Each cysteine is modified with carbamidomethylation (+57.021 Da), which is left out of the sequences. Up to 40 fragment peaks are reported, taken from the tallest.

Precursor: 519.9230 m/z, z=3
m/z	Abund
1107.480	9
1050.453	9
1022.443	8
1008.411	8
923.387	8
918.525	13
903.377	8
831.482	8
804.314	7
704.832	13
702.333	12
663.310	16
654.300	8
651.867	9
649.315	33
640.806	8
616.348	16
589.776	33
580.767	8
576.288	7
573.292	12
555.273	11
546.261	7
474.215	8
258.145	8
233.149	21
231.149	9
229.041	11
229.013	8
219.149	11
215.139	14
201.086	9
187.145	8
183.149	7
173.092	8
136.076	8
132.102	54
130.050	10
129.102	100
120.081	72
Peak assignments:
- 132.102: y1 +L
- 233.149: y2 +T
- 546.261: b9^2+
- 589.776: b10^2+ +S
- 663.310: b11^2+ +F
- 215.139: y2-H2O
- 580.767: b10-H2O^2+
- 654.300: b11-H2O^2+
- 704.832: b12-H2O^2+
- 120.081: F immonium
Proposed peptides:
1. KFVSEDDRNSFTL | 0.90
Calculated mass: 1556.7471 Da | Error: +0.1 ppm | Intensity explained: 39% | Bond coverage: 4 of 12 | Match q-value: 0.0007 | Measured neutral mass: 1556.747 Da | Order not fixed by the main ion series: K1-N9

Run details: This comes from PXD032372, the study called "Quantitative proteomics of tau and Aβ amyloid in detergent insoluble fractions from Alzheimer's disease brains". The sample material stems from Homo sapiens. Sample details: material: frontal cortex; clinical group: Alzheimer's disease. The sample was digested using Lys-N. Instrument used: Orbitrap Eclipse. Fragmentation used: HCD.